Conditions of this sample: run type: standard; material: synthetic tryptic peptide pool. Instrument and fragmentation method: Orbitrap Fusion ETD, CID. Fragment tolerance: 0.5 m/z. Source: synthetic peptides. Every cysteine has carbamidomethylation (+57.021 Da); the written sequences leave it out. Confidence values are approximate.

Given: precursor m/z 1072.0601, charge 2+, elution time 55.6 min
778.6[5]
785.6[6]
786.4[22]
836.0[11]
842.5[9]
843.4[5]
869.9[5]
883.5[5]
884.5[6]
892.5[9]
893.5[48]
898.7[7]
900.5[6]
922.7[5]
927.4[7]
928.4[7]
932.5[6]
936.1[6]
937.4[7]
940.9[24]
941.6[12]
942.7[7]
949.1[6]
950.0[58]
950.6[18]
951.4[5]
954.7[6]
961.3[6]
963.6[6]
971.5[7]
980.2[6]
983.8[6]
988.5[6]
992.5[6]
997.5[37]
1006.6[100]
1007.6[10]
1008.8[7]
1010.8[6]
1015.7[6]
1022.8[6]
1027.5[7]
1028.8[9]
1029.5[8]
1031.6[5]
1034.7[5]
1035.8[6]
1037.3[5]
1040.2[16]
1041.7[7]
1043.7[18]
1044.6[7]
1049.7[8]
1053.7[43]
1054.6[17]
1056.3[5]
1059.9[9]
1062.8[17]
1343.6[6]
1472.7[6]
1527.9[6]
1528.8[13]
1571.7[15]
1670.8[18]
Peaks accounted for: 928.4 = y8; 1343.6 = b13; 1472.7 = b14; 1571.7 = b15; 786.4 = b15 2+; 1670.8 = b16; 836.0 = b16 2+; 893.5 = b17 2+; 950.0 = b18 2+; 1006.6 = b19 2+; 927.4 = b9-H2O; 997.5 = b19-H2O 2+
Hits:
- DTPLSLACSGGRQEVVDLLL [0.99]
Calculated mass: 2142.0991 Da | Measured neutral mass: 2142.106 Da | Residues the ladder does not order: D1-R12